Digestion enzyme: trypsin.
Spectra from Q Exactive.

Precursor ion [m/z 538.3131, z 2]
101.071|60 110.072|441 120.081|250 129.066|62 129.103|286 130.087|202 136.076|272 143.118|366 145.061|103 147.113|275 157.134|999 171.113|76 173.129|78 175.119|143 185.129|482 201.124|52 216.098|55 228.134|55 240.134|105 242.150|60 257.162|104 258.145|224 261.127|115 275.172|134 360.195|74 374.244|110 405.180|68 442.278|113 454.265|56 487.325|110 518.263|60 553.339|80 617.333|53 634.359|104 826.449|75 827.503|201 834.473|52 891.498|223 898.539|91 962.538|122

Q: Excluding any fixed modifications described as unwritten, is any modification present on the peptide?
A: Yes. Reportable: oxidation on M6.

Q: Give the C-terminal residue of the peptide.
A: K = lysine.

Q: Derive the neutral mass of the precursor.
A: 1074.612 Da, which is the difference m/z − 1.00728 multiplied by 2.

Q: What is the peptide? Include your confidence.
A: LAGSLM(+15.99)LVQK
Chance of being right: 0.99

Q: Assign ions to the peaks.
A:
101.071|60[imm Q] 110.072|441[?] 120.081|250[?] 129.066|62[internal-AG] 129.103|286[y1-H2O] 130.087|202[y1-NH3] 136.076|272[?] 143.118|366[?] 145.061|103[internal-GS] 147.113|275[y1] 157.134|999[a2] 171.113|76[?] 173.129|78[internal-SL-CO] 175.119|143[?] 185.129|482[b2] 201.124|52[internal-SL] 216.098|55[internal-AGS] 228.134|55[internal-VQ] 240.134|105[?] 242.150|60[b3] 257.162|104[y2-H2O] 258.145|224[y2-NH3] 261.127|115[internal-LM(+15.99)] 275.172|134[y2] 360.195|74[internal-M(+15.99)LV] 374.244|110[y3] 405.180|68[internal-GSLM(+15.99)] 442.278|113[?] 454.265|56[?] 487.325|110[y4] 518.263|60[?] 553.339|80[?] 617.333|53[y5-NH3] 634.359|104[y5] 826.449|75[?] 827.503|201[y8-CH4SO] 834.473|52[y7] 891.498|223[y8] 898.539|91[y9-CH4SO] 962.538|122[y9]

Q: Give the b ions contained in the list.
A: b2 and b3.

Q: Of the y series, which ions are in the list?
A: y1, y2, y3, y4, y5, y7, y8 and y9.

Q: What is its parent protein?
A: Isoleucine--tRNA ligase (ileS, Q7WKD5), residues 396 to 405.

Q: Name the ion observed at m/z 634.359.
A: The m/z 634.359 peak is y5, meaning the last 5 residues (MLVQK), charge 1+.